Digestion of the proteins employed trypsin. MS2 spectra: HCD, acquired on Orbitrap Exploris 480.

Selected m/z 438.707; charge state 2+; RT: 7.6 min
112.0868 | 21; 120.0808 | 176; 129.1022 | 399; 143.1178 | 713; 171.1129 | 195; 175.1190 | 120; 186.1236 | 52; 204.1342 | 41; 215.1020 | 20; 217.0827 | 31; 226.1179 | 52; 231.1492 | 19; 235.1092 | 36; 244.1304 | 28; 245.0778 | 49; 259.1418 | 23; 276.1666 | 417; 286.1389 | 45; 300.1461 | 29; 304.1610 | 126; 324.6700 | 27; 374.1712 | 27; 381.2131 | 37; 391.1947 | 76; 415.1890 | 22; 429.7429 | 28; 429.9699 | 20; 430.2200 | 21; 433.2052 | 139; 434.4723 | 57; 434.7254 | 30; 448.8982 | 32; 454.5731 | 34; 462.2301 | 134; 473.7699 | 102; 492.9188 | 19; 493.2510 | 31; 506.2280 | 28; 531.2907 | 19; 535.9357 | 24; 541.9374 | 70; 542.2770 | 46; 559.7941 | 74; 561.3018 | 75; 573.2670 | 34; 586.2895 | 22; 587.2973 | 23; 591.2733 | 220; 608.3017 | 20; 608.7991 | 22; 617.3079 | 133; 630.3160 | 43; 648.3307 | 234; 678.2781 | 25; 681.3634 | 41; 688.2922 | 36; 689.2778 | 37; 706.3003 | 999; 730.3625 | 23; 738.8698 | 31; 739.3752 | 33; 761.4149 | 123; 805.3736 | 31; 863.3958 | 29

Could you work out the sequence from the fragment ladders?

The neutral mass of the precursor (m/z 438.707, 2+) is 875.399 Da.

y series read C-terminus first; origin at water plus a proton (19.018):
y1 175.1190: +156.1012 = R
y2 276.1666: +101.0476 = T
y3 391.1947: +115.0281 = D
y4 462.2301: +71.0354 = A
y5 591.2733: +129.0432 = E
y6 706.3003: +115.0270 = D
y7 805.3736: +99.0733 = V
From the last y ion to the intact peptide (MH+): 71.03 = A

For the b series, read from the N-terminus and start from a proton (1.007):
b2 171.1129: +170.1056 = a gap (could be A + V, or G + L/I, in either order)
b3 286.1389: +115.0260 = D

Match: AVDEADTR, calculated mass 875.398 Da.

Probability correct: 99%
Peak assignments: y1 175.1190 | y2 276.1666 | y3 391.1947 | y4 462.2301 | y5 591.2733 | y6 706.3003 | y7 805.3736 | b2 171.1129 | b3 286.1389 | y2-NH3 259.1418 | y3-NH3 374.1712 | y5-H2O 573.2670 | y6-H2O 688.2922 | y6-NH3 689.2778 | a2 143.1178 | internal VD 215.1020 | internal DT 217.0827 | internal DE 245.0778 | imm R-NH3 112.0868